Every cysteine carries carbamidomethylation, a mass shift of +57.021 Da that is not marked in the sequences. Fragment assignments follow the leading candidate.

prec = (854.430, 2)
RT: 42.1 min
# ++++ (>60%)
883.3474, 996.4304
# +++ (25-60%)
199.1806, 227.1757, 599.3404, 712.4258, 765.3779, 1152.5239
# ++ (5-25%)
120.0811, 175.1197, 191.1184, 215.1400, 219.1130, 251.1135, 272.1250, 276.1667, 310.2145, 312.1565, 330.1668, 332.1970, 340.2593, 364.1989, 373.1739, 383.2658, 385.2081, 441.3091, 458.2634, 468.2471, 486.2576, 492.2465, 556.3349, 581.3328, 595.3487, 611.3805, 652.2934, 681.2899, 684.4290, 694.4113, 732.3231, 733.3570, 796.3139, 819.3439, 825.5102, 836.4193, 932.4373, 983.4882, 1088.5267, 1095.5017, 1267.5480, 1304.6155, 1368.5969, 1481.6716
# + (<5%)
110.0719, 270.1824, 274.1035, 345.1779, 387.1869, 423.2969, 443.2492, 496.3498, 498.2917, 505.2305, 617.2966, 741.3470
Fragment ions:
996.4304 → y8
883.3474 → y7
227.1757 → b2
199.1806 → a2
1152.5239 → y10
712.4258 → b7
1368.5969 → y12
796.3139 → y6
932.4373 → y8-CH4SO
1267.5480 → y11
819.3439 → y7-CH4SO
681.2899 → y5
340.2593 → b3
276.1667 → y2
694.4113 → b7-H2O
1095.5017 → y9
373.1739 → internal-TDGV
1481.6716 → y13
825.5102 → b8
556.3349 → b5
215.1400 → internal-IT
330.1668 → internal-ITD
312.1565 → internal-ITD-H2O
441.3091 → b4
684.4290 → a7
385.2081 → internal-DGVI
175.1197 → y1
272.1250 → internal-DGV
1088.5267 → y10-CH4SO
595.3487 → b6-H2O
270.1824 → internal-GVI
443.2492 → internal-IITD
387.1869 → internal-ITDG
741.3470 → y13++
274.1035 → internal-TDG
423.2969 → b4-H2O
Suggested sequence: LIITDGVISDM[+15.9949]EETR (0.99)
Molecular formula: C71H122N18O28S; Intensity explained: 70%; Backbone bonds with an ion: 11 of 14; Organism: Homo sapiens

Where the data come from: The sample was taken from Homo sapiens. Method used for fragmentation: HCD.